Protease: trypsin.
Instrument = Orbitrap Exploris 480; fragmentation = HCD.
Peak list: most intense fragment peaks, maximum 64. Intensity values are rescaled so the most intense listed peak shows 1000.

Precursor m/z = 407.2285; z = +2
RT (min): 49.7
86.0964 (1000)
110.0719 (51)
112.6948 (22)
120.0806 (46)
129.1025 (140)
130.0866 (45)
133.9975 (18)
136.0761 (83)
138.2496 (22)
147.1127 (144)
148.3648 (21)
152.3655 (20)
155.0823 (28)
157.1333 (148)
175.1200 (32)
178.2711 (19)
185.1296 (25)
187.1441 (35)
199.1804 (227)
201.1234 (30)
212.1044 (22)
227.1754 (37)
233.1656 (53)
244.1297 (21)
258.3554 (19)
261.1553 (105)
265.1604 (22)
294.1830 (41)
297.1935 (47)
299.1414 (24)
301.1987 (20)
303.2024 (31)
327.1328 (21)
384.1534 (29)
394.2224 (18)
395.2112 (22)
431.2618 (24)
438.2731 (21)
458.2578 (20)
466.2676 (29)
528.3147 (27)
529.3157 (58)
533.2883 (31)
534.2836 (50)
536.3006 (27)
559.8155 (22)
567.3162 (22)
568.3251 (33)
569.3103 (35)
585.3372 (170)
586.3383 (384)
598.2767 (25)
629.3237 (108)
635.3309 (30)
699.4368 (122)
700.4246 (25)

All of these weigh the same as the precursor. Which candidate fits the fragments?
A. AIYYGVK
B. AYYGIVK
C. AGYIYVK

Option: A; peptide: AIYYGVK. The number of matched b and y ions is 5 for A, 1 for B and 1 for C.

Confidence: good, 90%
Marked peaks: L/I immonium (86.0964), y1-H2O (129.1025), y1-NH3 (130.0866), Y immonium (136.0761), y1 (147.1127), a2 (157.1333), b2 (185.1296), int. YY-CO (299.1414), y3 (303.2024), int. YY (327.1328), int. YYG (384.1534), y4 (466.2676), y5 (629.3237)
Further peaks fit a co-eluting peptide: ILGPGLNK, 2+, precursor 406.26. Ions: b2 (227.1754), y2 (261.1553), y4 (431.2618), b5 (438.2731), y5 (528.3147), y6 (585.3372)